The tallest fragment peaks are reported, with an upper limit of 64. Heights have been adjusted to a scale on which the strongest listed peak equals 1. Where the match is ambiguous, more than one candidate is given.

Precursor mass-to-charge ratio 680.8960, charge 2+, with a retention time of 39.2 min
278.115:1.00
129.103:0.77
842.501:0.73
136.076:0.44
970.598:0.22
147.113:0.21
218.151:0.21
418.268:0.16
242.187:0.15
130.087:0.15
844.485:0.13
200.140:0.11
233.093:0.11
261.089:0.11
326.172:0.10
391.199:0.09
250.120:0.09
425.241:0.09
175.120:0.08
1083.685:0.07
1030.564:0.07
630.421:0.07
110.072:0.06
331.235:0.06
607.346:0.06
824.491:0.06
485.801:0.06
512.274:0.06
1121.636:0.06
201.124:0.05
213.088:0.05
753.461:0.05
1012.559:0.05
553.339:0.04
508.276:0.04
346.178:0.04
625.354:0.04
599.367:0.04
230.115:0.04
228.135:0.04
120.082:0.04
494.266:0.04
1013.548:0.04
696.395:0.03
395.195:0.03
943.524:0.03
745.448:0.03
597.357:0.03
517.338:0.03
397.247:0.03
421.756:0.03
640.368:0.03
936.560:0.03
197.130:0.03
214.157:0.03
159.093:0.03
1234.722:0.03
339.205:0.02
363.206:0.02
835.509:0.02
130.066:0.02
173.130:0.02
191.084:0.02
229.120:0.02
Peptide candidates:
1. YNIKPDLVSLAK: 0.95
Mods: none
Formula: C63H105N15O18
Error: +0.9 ppm
Bond coverage: 11 of 11
Precursor neutral mass: 1359.777 Da
Fragment ions: [(278.115, "b(2)"), (129.103, "y(1)-H2O"), (842.501, "y(8)"), (136.076, "imm. Y"), (970.598, "y(9)"), (147.113, "y(1)"), (218.151, "y(2)"), (418.268, "y(4)"), (242.187, "int IK"), (130.087, "y(1)-NH3"), (200.140, "y(2)-H2O"), (261.089, "b(2)-NH3"), (326.172, "int PDL"), (391.199, "b(3)"), (250.120, "a(2)"), (425.241, "int PDLV"), (1083.685, "y(10)"), (1030.564, "b(9)"), (630.421, "y(6)"), (331.235, "y(3)"), (824.491, "y(8)-H2O"), (485.801, "y(9)(2+)"), (512.274, "int PDLVS"), (201.124, "y(2)-NH3"), (213.088, "int PD"), (1012.559, "b(9)-H2O"), (625.354, "int PDLVSL"), (599.367, "y(11)(2+)"), (228.135, "int NI"), (943.524, "b(8)"), (745.448, "y(7)"), (517.338, "y(5)"), (421.756, "y(8)(2+)"), (363.206, "a(3)"), (229.120, "int DL")]

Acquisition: Proteins were proteolysed with trypsin. Ion dissociation was performed by HCD.